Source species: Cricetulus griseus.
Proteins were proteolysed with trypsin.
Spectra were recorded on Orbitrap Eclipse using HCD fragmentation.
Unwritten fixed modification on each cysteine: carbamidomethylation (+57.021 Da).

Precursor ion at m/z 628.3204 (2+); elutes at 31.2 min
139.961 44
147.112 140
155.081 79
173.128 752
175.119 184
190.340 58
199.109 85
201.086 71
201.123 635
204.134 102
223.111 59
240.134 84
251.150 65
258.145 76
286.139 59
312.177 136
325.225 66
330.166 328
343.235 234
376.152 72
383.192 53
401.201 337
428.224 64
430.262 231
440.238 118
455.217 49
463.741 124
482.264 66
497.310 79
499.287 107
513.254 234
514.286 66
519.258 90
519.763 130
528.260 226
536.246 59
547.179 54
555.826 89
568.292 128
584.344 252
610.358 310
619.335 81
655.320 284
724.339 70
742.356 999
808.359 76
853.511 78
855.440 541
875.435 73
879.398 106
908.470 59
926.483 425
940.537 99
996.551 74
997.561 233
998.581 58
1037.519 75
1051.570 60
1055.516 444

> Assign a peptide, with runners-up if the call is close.
SLEALSSQQHR
Chance of being right: 0.99

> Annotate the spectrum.
y6 742.356 | a2 173.128 | b2 201.123 | y7 855.440 | y9 1055.516 | y8 926.483 | b4 401.201 | b3 330.166 | y5 655.320 | y9²⁺ 528.260 | y1 175.119 | y2 312.177 | y4 568.292 | y8²⁺ 463.741 | y3 440.238 | y9-H2O²⁺ 519.258 | y9-H2O 1037.519 | int EA 201.086 | y6-H2O 724.339 | b5 514.286 | y7²⁺ 428.224 | y8-H2O 908.470 | b4-H2O 383.192

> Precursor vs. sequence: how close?
The theoretical m/z is 628.3231, which gives an error of -4.3 ppm.

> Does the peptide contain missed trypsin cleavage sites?
It has none.